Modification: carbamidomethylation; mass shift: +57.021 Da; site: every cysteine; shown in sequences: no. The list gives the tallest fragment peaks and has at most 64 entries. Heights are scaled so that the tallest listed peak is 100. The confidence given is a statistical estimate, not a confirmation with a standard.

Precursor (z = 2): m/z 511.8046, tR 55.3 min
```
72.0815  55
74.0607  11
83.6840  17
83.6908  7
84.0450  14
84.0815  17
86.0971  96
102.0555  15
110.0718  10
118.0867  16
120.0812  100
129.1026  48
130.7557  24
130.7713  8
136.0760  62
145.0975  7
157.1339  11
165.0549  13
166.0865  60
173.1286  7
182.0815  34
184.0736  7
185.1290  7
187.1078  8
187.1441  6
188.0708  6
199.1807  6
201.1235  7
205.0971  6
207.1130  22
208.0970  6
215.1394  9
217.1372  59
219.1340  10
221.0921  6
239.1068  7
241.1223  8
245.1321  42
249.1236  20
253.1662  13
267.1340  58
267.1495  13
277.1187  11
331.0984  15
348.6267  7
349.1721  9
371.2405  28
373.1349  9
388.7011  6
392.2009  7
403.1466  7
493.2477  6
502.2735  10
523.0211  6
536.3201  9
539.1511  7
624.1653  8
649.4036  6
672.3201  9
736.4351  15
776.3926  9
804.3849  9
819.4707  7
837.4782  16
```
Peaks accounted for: 166.0865 [y_1+]; 536.3201 [y_4+]; 649.4036 [y_5+]; 736.4351 [y_6+]; 837.4782 [y_7+]; 819.4707 [y_7-H2O+]; 371.2405 [internal-ITR]; 74.0607 [immonium T]; 84.0815 [immonium K-NH3]; 86.0971 [immonium L/I]; 120.0812 [immonium F]
Shortlist:
* GKTSLITRF (confident)
PTMs: none; Formula: C46H79N13O13; Monoisotopic mass: 1021.5920 Da; Precursor mass error: +2.6 ppm; Explained intensity: 31%; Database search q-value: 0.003; Stretches of unproven order: G1-K2, I6-R8

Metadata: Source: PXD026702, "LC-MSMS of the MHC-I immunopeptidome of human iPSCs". The sample material stems from Homo sapiens. A protease was not used on the sample before the peptides were measured. The peptides were measured on Q Exactive HF.